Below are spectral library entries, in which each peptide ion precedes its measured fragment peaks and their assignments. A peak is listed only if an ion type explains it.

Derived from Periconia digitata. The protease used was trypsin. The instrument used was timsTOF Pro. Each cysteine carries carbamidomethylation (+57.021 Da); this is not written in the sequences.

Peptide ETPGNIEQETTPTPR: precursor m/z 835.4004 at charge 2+
470.267 49 <y4>
482.185 13 <b5-NH3>
511.247 10 <internal PGNIE>
571.315 20 <y5>
594.282 32 <b6-H2O>
612.292 17 <b6>
672.362 30 <y6>
801.405 35 <y7>
826.393 11 <precursor-H2O++>
869.398 25 <b8>
929.462 25 <y8>
998.443 11 <b9>
1058.501 65 <y9>
1171.587 40 <y10>
1422.680 31 <y13-NH3>
1439.711 999 <y13>
1540.756 23 <y14>
1669.791 730 <precursor>
Certainty: 99%